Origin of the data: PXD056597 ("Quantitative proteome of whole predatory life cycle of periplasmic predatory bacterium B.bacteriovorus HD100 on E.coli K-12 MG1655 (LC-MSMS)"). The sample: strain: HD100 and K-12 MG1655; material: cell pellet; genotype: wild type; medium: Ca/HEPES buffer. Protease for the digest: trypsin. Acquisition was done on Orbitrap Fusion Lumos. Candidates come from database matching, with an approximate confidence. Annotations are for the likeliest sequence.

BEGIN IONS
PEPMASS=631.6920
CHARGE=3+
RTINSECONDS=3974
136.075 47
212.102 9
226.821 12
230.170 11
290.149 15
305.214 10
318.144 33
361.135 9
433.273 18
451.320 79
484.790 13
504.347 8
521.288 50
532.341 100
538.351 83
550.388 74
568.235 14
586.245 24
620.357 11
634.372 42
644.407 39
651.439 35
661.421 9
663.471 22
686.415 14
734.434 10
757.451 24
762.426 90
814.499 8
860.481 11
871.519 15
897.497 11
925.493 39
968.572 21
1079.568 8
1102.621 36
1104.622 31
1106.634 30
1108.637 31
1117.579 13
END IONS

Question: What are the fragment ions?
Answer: 762.426 is b4; 538.351 is y2; 451.320 is y1; 521.288 is b2; 136.075 is imm. Y; 634.372 is b3; 925.493 is b5; 651.439 is y3; 318.144 is internal-YPG; 968.572 is y6; 871.519 is y5; 484.790 is y6^2+; 897.497 is a5; 305.214 is whole tag; 734.434 is a4; 814.499 is y4; 1079.568 is b7

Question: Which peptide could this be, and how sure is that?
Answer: [+304.2071]-SEIQYPGYLSK[+304.2071]
Match probability: 99%

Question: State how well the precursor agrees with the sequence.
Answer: The calculated m/z comes out at 631.6920, for an error of +0.1 ppm.